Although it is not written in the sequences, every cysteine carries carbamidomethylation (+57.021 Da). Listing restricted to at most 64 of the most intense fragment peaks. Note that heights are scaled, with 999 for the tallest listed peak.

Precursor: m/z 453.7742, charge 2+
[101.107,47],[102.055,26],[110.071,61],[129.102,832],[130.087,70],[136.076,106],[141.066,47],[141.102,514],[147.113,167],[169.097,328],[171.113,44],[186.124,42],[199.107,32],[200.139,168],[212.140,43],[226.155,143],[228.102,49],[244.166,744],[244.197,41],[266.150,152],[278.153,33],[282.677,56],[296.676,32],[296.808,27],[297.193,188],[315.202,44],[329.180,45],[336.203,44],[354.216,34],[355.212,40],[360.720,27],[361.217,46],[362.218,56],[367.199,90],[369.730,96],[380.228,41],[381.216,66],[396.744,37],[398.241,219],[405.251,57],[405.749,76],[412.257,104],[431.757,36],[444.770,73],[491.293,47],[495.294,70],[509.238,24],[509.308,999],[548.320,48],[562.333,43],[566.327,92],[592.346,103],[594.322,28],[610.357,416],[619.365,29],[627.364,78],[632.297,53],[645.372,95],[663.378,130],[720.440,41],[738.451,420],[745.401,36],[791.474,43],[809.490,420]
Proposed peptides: {"PAKTPPAPK": 0.99}
Monoisotopic mass: 905.5335 Da | Error: +0.4 ppm | Measured neutral mass: 905.534 Da | Specificity: one end was not made by the enzyme | Order taken from the database: none
Fragment assignments: 101.107 -> K immonium, 129.102 -> y1-H2O, 130.087 -> y1-NH3, 141.102 -> a2, 147.113 -> y1, 169.097 -> b2, 171.113 -> internal TP-CO, 199.107 -> internal TP, 200.139 -> internal AK, 226.155 -> y2-H2O, 244.166 -> y2, 266.150 -> internal PPA, 296.676 -> b6^2, 297.193 -> b3, 315.202 -> y3, 360.720 -> y7-H2O^2, 361.217 -> y7-NH3^2, 367.199 -> internal TPPA, 369.730 -> y7^2, 380.228 -> b4-H2O, 381.216 -> b4-NH3, 398.241 -> b4, 405.251 -> y8^2, 412.257 -> y4, 444.770 -> parent-H2O^2, 495.294 -> b5, 509.308 -> y5, 592.346 -> b6, 610.357 -> y6, 645.372 -> b7-H2O, 663.378 -> b7, 720.440 -> y7-H2O, 738.451 -> y7, 791.474 -> y8-H2O, 809.490 -> y8

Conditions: Sample origin: Homo sapiens. The study asks how tau filament core structure and phosphorylation of the disordered fuzzy coat affect tau seeding in primary neurons and mice. For the proteomics part, tau was phosphorylated in vitro with single kinases (CK1 delta, GSK3 beta, SAPK4) or a combination of all three. Excised gel bands were analysed by LC-MS/MS to map phosphorylation sites against untreated tau, with one run per treatment. The sample: treatment: SAPK4 (MAPK13) kinase. Peptides were produced with trypsin as the protease. Instrument: Orbitrap Exploris 480, HCD.